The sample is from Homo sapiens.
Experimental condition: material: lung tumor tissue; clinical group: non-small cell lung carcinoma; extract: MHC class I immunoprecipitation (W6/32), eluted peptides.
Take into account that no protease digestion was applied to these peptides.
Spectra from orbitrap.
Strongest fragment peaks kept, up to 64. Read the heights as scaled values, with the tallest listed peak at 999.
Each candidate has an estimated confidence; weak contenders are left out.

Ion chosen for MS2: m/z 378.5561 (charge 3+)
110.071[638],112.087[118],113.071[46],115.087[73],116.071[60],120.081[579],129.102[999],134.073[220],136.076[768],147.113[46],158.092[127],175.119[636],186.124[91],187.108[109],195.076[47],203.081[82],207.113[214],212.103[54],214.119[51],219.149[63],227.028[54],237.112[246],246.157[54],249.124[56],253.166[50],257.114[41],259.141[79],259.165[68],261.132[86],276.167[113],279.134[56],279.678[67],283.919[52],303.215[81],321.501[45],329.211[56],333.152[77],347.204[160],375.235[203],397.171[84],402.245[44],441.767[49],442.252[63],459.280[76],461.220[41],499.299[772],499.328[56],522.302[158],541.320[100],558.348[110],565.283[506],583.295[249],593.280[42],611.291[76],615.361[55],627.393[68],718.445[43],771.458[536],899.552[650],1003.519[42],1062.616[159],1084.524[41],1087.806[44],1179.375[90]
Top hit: AYKNVVGARR
P(correct): 0.99
Mods: none
Molecular formula: C49H84N18O13
Error: -0.0 ppm
Explained intensity: 34%
Backbone bonds with an ion: 7 of 9
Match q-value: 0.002
Order taken from the database: G7-R9
Peak assignments:
- 112.087: R-NH3 immonium
- 136.076: Y immonium
- 158.092: y1-NH3
- 175.119: y1
- 207.113: a2
- 279.678: y5(2+)
- 329.211: y6(2+)
- 441.767: y8-NH3(2+)
- 442.252: y4-NH3
- 459.280: y4
- 541.320: y5-NH3
- 558.348: y5
- 771.458: y7
- 899.552: y8
- 1062.616: y9